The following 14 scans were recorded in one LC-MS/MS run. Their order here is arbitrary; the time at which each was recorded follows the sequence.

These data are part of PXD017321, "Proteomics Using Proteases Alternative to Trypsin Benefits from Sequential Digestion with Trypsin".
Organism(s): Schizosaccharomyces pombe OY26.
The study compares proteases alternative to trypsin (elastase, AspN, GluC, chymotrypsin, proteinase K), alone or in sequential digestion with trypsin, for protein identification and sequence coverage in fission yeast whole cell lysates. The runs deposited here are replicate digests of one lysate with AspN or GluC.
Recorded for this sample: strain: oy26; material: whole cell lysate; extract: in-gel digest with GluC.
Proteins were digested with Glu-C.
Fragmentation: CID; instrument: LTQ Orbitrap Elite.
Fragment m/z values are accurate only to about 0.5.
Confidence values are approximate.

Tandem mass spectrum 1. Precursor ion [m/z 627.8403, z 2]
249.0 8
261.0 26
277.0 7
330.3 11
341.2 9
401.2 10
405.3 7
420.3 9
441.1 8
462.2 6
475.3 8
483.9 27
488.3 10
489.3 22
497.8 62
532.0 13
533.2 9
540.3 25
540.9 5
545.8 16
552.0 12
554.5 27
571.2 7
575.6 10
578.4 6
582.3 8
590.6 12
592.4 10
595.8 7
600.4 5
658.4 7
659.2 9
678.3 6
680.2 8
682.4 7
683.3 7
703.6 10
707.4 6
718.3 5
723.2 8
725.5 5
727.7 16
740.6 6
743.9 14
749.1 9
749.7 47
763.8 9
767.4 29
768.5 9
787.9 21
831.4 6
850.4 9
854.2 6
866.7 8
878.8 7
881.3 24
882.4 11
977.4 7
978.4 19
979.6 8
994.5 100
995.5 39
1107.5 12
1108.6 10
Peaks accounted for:
| m/z | ion |
|---|---|
| 994.5 | b8 |
| 497.8 | b8 2+ |
| 995.5 | b8 M+1 |
| 767.4 | b6 |
| 261.0 | y2 |
| 881.3 | b7 |
| 978.4 | y8 |
| 1107.5 | b9 |
| 882.4 | b7 M+1 |
| 1108.6 | b9 M+1 |
| 488.3 | y4 |
| 768.5 | b6 M+1 |
| 533.2 | b4 |
| 850.4 | y7 |
| 249.0 | a2 |
| 979.6 | y8 M+1 |
| 277.0 | b2 |
| 977.4 | b8-NH3 |
| 571.2 | y9 2+ |
Peptide: IYQKAYNIIE
P(correct): 99%
Runners-up: none
Retention time: 70.2 min

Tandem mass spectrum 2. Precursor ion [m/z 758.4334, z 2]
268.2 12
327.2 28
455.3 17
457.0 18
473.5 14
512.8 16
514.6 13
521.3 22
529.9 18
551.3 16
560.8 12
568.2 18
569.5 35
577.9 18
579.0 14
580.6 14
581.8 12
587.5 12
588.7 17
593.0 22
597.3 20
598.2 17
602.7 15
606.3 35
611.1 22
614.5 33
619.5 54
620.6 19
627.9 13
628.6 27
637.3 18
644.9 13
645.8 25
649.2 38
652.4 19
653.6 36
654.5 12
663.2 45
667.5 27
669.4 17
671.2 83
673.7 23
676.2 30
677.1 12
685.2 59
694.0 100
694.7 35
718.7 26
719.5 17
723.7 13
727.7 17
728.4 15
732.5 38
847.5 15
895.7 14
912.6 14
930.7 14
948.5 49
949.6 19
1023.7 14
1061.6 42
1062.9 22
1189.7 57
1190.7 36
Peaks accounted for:
| m/z | ion |
|---|---|
| 1189.7 | y11 |
| 948.5 | y9 |
| 1061.6 | y10 |
| 1190.7 | y11 M+1 |
| 327.2 | b3 |
| 673.7 | y12 2+ |
| 652.4 | b6-NH3 |
| 949.6 | y9 M+1 |
| 568.2 | b5 |
| 455.3 | b4 |
| 669.4 | b6 |
| 551.3 | b5-NH3 |
| 847.5 | y8 |
| 1023.7 | b10-NH3 |
| 912.6 | b8 |
Peptide: GLRKITSRGANTLE
P(correct): 99%
Runners-up: none
Retention time: 42.2 min

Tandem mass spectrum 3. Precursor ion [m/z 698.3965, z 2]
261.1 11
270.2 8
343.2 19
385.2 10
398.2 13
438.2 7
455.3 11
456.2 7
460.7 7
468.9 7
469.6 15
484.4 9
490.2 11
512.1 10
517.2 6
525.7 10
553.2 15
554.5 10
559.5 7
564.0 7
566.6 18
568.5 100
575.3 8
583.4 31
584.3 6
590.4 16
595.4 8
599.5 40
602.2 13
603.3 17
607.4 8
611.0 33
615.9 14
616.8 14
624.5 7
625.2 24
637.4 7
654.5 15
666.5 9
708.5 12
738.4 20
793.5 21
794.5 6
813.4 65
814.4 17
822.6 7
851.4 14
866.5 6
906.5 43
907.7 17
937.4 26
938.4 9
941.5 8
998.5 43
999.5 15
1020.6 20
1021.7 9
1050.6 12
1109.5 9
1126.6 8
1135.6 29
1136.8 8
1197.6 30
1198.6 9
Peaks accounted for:
| m/z | ion |
|---|---|
| 568.5 | b11 2+ |
| 813.4 | y7 |
| 998.5 | y9 |
| 906.5 | b9 |
| 599.5 | y11 2+ |
| 583.4 | b6 |
| 1197.6 | y11 |
| 1135.6 | b11 |
| 793.5 | b8 |
| 1020.6 | b10 |
| 907.7 | b9 M+1 |
| 814.4 | y7 M+1 |
| 603.3 | y5 |
| 999.5 | y9 M+1 |
| 398.2 | b4 |
| 490.2 | y4 |
| 455.3 | b5 |
| 261.1 | y2 |
| 1198.6 | y11 M+1 |
| 1021.7 | b10 M+1 |
| 1126.6 | y10 |
| 941.5 | y8 |
| 1136.8 | b11 M+1 |
| 270.2 | b3 |
| 438.2 | b5-NH3 |
| 564.0 | y10 2+ |
| 584.3 | b6 M+1 |
| 794.5 | b8 M+1 |
Peptide: VVAQGKPLLNDLE
P(correct): 99%
Runners-up: none
Retention time: 77.1 min

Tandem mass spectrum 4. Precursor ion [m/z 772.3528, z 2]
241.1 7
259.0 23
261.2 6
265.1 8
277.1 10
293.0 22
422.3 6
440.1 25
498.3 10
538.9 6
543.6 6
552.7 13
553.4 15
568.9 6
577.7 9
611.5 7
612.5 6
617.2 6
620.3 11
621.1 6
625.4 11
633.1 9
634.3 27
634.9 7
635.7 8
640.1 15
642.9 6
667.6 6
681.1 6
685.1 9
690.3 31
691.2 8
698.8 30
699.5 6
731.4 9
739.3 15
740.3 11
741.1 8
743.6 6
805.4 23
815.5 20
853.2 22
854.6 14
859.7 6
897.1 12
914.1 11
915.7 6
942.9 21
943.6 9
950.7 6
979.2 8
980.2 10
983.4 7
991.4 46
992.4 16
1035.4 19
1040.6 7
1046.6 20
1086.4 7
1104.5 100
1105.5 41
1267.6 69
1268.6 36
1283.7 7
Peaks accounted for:
| m/z | ion |
|---|---|
| 1104.5 | b9 |
| 1267.6 | b10 |
| 991.4 | b8 |
| 1105.5 | b9 M+1 |
| 1268.6 | b10 M+1 |
| 690.3 | b6 |
| 698.8 | y11 2+ or b11 2+ |
| 440.1 | y3 |
| 805.4 | b7 |
| 259.0 | y2-H2O |
| 992.4 | b8 M+1 |
| 553.4 | y4 |
| 739.3 | y5 |
| 854.6 | y6 |
| 552.7 | b9 2+ |
| 277.1 | y2 |
| 691.2 | b6 M+1 |
| 983.4 | y7 |
| 1283.7 | y10 |
| 1086.4 | b9-H2O |
| 261.2 | b2 |
Peptide: M[+15.9949]LTKAEDWLYEE
P(correct): 99%
Runners-up: none
Retention time: 86.3 min

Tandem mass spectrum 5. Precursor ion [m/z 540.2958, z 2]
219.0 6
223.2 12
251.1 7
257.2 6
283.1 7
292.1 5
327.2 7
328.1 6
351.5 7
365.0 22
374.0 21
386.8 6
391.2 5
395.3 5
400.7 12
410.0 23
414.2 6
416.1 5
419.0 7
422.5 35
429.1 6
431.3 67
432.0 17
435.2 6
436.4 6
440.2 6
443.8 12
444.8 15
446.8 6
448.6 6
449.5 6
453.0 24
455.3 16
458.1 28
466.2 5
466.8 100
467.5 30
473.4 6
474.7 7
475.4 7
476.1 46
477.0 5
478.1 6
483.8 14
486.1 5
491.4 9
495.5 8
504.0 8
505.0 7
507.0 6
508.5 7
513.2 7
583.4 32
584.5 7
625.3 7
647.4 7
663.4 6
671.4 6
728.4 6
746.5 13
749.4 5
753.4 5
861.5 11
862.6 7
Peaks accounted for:
| m/z | ion |
|---|---|
| 466.8 | b8 2+ |
| 431.3 | b7 2+ |
| 583.4 | b5 |
| 374.0 | b6 2+ |
| 455.3 | b4 |
| 483.8 | y8 2+ |
| 746.5 | b6 |
| 861.5 | b7 |
| 584.5 | b5 M+1 |
| 327.2 | b3 |
| 862.6 | b7 M+1 |
| 625.3 | y5 |
| 219.0 | y2 |
| 728.4 | b6-H2O |
| 753.4 | y6 |
Peptide: IGRKKYDAE
P(correct): 99%
Runners-up: none
Retention time: 27.9 min

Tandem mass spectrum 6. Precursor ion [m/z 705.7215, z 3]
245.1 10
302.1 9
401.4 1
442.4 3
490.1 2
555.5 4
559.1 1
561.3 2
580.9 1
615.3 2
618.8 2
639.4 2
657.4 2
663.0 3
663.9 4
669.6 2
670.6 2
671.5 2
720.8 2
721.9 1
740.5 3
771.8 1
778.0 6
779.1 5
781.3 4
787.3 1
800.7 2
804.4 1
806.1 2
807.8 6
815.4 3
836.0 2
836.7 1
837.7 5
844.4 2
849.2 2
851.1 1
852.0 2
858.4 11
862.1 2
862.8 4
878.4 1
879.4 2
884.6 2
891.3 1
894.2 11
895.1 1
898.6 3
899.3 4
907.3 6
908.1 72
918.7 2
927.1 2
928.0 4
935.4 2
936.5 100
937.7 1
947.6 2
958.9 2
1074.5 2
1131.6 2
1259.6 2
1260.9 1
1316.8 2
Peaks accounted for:
| m/z | ion |
|---|---|
| 894.2 | y16 2+ |
| 858.4 | b15 2+ |
| 245.1 | y2 |
| 302.1 | y3 |
| 778.0 | b14 2+ |
| 555.5 | b5 |
| 740.5 | b7 |
| 663.0 | b12 2+ |
| 898.6 | b16-H2O 2+ |
| 561.3 | y5 |
| 918.7 | b9-H2O |
Peptide: LSKLLGKPVKFLDDC[+57.0215]VGPE
P(correct): 99%
Runners-up: none
Retention time: 80.0 min

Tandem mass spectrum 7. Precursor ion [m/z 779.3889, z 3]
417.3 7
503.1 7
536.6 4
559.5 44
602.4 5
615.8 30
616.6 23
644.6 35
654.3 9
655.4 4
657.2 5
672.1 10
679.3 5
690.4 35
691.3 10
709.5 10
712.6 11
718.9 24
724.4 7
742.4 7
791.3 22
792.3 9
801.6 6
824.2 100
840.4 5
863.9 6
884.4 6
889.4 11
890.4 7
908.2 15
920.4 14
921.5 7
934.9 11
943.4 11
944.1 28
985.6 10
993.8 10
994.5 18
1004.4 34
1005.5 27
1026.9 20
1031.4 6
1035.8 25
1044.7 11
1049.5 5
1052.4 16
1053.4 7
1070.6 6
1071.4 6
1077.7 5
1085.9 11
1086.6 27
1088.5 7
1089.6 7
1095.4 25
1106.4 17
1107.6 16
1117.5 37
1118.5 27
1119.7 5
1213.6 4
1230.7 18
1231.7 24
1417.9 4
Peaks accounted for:
| m/z | ion |
|---|---|
| 824.2 | b15 2+ |
| 559.5 | b10 2+ |
| 1117.5 | b10 |
| 644.6 | b12 2+ |
| 690.4 | y7 |
| 1004.4 | b9 |
| 615.8 | b11 2+ |
| 1005.5 | b9 M+1 |
| 1118.5 | b10 M+1 |
| 791.3 | y8 |
| 994.5 | b19 2+ |
| 1230.7 | b11 |
| 1106.4 | y11 |
| 908.2 | b17 2+ |
| 920.4 | y9 |
| 889.4 | b8 |
| 1044.7 | b20 2+ |
| 1085.9 | b21-H2O 2+ |
| 943.4 | b18 2+ |
| 691.3 | y7 M+1 |
| 792.3 | y8 M+1 |
| 921.5 | y9 M+1 |
| 742.4 | b7 |
| 724.4 | b7-H2O |
| 890.4 | b8 M+1 |
| 1088.5 | y11-H2O |
| 1031.4 | y10-H2O |
| 1049.5 | y10 |
| 1213.6 | b11-NH3 |
Peptide: [+42.0106]-SVASKNLFDLLGEETPAATTTE
P(correct): 99%
Runners-up: none
Retention time: 131.6 min

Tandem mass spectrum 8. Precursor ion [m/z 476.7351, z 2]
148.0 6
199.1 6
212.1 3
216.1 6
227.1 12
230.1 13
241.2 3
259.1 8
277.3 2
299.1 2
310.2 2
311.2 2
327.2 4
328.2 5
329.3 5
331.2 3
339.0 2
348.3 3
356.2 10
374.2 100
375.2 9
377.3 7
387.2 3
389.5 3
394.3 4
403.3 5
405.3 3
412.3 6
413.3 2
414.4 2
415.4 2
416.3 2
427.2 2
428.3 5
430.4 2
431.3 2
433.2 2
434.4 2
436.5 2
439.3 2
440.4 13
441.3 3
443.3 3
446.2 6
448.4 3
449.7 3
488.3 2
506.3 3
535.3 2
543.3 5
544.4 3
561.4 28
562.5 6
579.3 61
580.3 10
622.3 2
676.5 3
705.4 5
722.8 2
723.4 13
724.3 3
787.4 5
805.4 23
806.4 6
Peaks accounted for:
| m/z | ion |
|---|---|
| 374.2 | y3 |
| 579.3 | b5 |
| 561.4 | b5-H2O |
| 805.4 | b7 |
| 723.4 | y6 |
| 230.1 | b2 |
| 580.3 | b5 M+1 |
| 356.2 | y3-H2O |
| 375.2 | y3 M+1 |
| 259.1 | y2-H2O |
| 148.0 | y1 |
| 562.5 | b5-H2O M+1 |
| 806.4 | b7 M+1 |
| 705.4 | y6-H2O |
| 787.4 | b7-H2O |
| 724.3 | y6 M+1 |
| 331.2 | b3 |
| 676.5 | b6 |
| 212.1 | b2-H2O |
Peptide: TKTFTPEE
P(correct): 99%
Runners-up: none
Retention time: 45.6 min

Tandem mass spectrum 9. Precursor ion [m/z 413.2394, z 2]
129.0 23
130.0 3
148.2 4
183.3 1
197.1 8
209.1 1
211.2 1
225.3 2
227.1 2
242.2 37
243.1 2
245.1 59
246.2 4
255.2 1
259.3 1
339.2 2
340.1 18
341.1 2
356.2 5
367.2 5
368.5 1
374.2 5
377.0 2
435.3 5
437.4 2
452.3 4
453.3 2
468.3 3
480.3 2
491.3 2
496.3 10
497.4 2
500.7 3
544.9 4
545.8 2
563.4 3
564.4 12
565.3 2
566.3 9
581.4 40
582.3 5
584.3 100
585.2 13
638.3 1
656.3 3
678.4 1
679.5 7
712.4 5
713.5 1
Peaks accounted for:
| m/z | ion |
|---|---|
| 584.3 | y5 |
| 245.1 | y2 |
| 581.4 | b5 |
| 242.2 | b2 |
| 340.1 | b6 2+ |
| 585.2 | y5 M+1 |
| 564.4 | b5-NH3 |
| 566.3 | y5-H2O |
| 374.2 | y3 |
| 582.3 | b5 M+1 |
| 356.2 | y3-H2O |
| 712.4 | y6 |
| 435.3 | b4-NH3 |
| 148.2 | y1 |
| 452.3 | b4 |
| 563.4 | b5-H2O |
| 339.2 | b3 |
| 565.3 | b5-NH3 M+1 |
| 678.4 | b6 |
| 713.5 | y6 M+1 |
Peptide: LKPIEPE
P(correct): 99%
Runners-up: none
Retention time: 51.9 min

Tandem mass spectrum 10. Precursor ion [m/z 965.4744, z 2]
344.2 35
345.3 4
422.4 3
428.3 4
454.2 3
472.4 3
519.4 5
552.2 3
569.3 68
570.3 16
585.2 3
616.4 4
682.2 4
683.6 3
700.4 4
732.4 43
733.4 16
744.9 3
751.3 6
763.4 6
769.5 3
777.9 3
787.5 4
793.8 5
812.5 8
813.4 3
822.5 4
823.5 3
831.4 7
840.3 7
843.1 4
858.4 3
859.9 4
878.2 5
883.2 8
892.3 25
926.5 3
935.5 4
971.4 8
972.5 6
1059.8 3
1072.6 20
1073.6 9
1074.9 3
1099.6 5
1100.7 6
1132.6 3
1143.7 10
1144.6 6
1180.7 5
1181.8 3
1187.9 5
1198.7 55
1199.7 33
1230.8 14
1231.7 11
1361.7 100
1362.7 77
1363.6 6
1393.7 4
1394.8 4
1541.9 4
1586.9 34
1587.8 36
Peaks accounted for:
| m/z | ion |
|---|---|
| 1361.7 | b12 |
| 1362.7 | b12 M+1 |
| 569.3 | y5 |
| 1198.7 | b11 |
| 732.4 | y6 |
| 1587.8 | b14 M+1 |
| 344.2 | y3 |
| 1586.9 | b14 |
| 1199.7 | b11 M+1 |
| 892.3 | b16 2+ |
| 1072.6 | y9 |
| 733.4 | y6 M+1 |
| 570.3 | y5 M+1 |
| 1230.8 | y11 |
| 1231.7 | y11 M+1 |
| 1143.7 | y10 |
| 1073.6 | y9 M+1 |
| 971.4 | b9 |
| 831.4 | y7 |
| 840.3 | b8-H2O |
| 1144.6 | y10 M+1 |
| 1099.6 | b10 |
| 519.4 | b5-H2O |
| 1180.7 | b11-H2O |
| 1394.8 | y12 M+1 |
| 700.4 | b6 |
| 682.2 | b6-H2O |
| 1393.7 | y12 |
| 787.5 | b7 |
| 472.4 | y4 |
| 1181.8 | b11-H2O M+1 |
| 552.2 | y5-NH3 |
| 858.4 | b8 |
| 454.2 | y4-H2O |
| 769.5 | b7-H2O |
Peptide: SAAC[+57.0215]FYSALKVYPQPVE
P(correct): 99%
Runners-up: none
Retention time: 96.7 min

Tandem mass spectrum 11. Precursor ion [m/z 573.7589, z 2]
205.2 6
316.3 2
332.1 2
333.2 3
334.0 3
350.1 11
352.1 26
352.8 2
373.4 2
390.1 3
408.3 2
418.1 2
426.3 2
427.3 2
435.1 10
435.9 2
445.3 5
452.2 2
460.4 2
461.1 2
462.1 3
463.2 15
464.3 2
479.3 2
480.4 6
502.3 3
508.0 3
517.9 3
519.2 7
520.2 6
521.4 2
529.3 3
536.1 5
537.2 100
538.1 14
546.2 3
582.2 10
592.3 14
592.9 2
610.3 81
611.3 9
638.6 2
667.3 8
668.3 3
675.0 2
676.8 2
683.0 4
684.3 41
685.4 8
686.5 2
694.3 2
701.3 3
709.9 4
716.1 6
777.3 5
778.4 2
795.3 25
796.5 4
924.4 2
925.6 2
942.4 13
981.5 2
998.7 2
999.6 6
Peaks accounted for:
| m/z | ion |
|---|---|
| 537.2 | y5 |
| 610.3 | b5 |
| 684.3 | y6 |
| 352.1 | y3 |
| 795.3 | b7 |
| 463.2 | b4 or y4-NH3 |
| 592.3 | b5-H2O |
| 538.1 | y5 M+1 |
| 942.4 | b8 |
| 350.1 | b3 |
| 435.1 | a4 |
| 582.2 | a5 |
| 611.3 | b5 M+1 |
| 685.4 | y6 M+1 |
| 519.2 | y5-H2O |
| 205.2 | y2 |
| 480.4 | y4 |
| 445.3 | b4-H2O |
| 777.3 | b7-H2O |
| 796.5 | b7 M+1 |
| 462.1 | y4-H2O |
| 924.4 | b8-H2O |
Peptide: FSDLFGQFGE
P(correct): 99%
Runners-up: none
Retention time: 119.7 min

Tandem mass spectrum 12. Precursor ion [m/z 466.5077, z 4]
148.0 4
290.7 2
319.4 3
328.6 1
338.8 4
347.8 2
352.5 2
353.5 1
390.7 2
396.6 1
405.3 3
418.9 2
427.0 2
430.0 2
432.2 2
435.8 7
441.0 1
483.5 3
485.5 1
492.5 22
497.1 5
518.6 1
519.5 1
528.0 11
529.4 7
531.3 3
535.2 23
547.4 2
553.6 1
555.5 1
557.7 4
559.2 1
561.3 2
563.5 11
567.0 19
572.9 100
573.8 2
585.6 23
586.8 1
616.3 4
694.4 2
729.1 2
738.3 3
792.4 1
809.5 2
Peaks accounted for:
| m/z | ion |
|---|---|
| 572.9 | b15 3+ |
| 585.6 | b11 2+ |
| 535.2 | b14 3+ |
| 492.5 | b9 2+ |
| 567.0 | b15-H2O 3+ or b15-NH3 3+ |
| 528.0 | b10 2+ |
| 435.8 | b8 2+ |
| 148.0 | y1 |
| 405.3 | y6 2+ |
| 531.3 | y4 |
| 483.5 | b9-H2O 2+ |
| 347.8 | y5 2+ |
| 427.0 | b8-H2O 2+ |
Peptide: LKGSIRQSLADYRNLE
P(correct): 99%
Runners-up: none
Retention time: 64.7 min

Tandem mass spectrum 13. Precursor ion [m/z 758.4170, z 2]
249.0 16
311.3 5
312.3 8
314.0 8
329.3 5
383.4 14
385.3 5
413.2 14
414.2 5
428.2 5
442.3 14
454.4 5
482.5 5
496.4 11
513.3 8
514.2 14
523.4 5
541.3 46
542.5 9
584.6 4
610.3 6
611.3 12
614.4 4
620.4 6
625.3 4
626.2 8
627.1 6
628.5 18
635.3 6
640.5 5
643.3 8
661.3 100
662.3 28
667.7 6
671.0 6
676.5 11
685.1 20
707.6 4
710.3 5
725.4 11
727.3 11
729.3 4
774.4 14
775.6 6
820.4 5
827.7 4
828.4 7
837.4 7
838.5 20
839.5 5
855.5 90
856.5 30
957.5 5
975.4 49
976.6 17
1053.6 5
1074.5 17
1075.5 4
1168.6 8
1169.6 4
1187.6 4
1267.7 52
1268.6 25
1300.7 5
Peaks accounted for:
| m/z | ion |
|---|---|
| 661.3 | y6 |
| 855.5 | b8 |
| 1267.7 | b12 |
| 975.4 | y9 |
| 541.3 | b5 |
| 856.5 | b8 M+1 |
| 662.3 | y6 M+1 |
| 1268.6 | b12 M+1 |
| 685.1 | b13 2+ |
| 838.5 | b8-NH3 |
| 628.5 | b6 |
| 976.6 | y9 M+1 |
| 1074.5 | y10 |
| 249.0 | y2 |
| 442.3 | b4 |
| 774.4 | y7 |
| 611.3 | b6-NH3 |
| 725.4 | b7-NH3 |
| 542.5 | b5 M+1 |
| 643.3 | y6-H2O |
| 1168.6 | b11 |
| 312.3 | b3-NH3 |
| 513.3 | a5 |
| 837.4 | b8-H2O |
| 775.6 | y7 M+1 |
| 610.3 | b6-H2O |
| 523.4 | b5-H2O |
| 1300.7 | y12 |
| 311.3 | b3-H2O |
| 1053.6 | b10 |
| 957.5 | y9-H2O |
| 839.5 | b8-NH3 M+1 |
| 1075.5 | y10 M+1 |
| 1187.6 | y11 |
Peptide: SKIIVSNLPTDVTE
P(correct): 99%
Runners-up: none
Retention time: 81.8 min

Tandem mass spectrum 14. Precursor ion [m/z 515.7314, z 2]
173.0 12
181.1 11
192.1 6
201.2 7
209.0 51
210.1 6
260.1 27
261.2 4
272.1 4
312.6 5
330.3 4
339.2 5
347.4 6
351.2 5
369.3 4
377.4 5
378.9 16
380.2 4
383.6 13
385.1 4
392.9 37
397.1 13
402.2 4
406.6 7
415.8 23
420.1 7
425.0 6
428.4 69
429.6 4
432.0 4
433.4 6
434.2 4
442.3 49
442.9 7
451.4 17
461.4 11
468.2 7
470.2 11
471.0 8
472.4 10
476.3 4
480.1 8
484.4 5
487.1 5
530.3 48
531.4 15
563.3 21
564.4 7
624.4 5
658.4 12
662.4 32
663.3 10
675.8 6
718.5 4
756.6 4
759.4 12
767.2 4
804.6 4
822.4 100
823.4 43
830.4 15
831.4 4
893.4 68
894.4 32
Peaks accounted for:
| m/z | ion |
|---|---|
| 822.4 | y6 |
| 893.4 | y7 |
| 209.0 | b2 |
| 442.3 | b7 2+ |
| 823.4 | y6 M+1 |
| 392.9 | b6 2+ |
| 662.4 | y5 |
| 894.4 | y7 M+1 |
| 563.3 | y4 |
| 181.1 | a2 |
| 663.3 | y5 M+1 |
| 468.2 | b4 |
| 564.4 | y4 M+1 |
| 351.2 | b3-H2O |
| 624.4 | b5 |
| 767.2 | b6-NH3 |
Peptide: HAC[+57.0215]VRC[+57.0215]VE
P(correct): 99%
Runners-up: none
Retention time: 31.9 min